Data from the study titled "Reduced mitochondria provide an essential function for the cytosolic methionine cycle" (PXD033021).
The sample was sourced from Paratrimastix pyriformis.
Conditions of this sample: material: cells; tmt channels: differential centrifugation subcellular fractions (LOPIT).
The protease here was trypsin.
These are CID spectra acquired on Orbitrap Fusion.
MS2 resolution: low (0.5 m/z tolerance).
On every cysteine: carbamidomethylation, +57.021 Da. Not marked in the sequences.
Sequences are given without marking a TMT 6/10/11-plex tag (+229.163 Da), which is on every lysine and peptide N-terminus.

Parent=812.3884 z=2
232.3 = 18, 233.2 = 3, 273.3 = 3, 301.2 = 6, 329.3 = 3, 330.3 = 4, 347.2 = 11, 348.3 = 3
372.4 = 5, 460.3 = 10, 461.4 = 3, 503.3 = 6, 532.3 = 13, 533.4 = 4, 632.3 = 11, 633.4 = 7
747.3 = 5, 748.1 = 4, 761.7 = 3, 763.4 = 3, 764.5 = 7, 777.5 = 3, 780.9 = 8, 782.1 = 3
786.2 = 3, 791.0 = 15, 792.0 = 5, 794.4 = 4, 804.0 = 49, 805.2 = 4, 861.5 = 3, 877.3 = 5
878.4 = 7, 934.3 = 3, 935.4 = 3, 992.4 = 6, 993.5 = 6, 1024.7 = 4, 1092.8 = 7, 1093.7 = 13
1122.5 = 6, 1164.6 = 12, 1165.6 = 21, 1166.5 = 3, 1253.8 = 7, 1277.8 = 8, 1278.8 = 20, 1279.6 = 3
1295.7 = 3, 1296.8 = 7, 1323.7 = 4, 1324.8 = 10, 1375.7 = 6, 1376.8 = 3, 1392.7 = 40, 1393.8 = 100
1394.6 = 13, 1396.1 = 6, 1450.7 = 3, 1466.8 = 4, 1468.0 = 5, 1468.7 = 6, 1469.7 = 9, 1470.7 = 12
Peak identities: {"232.3": "y2", "347.2": "y3", "460.3": "y4", "747.3": "y7", "861.5": "y8", "992.4": "y9", "1323.7": "y12", "301.2": "b1", "372.4": "b2", "503.3": "b3", "632.3": "b4", "763.4": "b5", "877.3": "b6", "934.3": "b7", "1164.6": "b9", "1277.8": "b10", "1392.7": "b11", "329.3": "y3-H2O", "330.3": "y3-NH3", "1375.7": "b11-NH3", "273.3": "a1", "461.4": "y4 iso1", "1376.8": "b11-NH3 iso1"}
Best candidate: AAMEMNGTEIDGR (firm)
Mods: only the fixed ones
Chemical formula: C62[13C]4H111N18[15N]O24S2
Cleavages seen: 10 of 12
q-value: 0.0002
Protein: RNA binding protein (PAPYR_1901, A0ABQ8UYD9)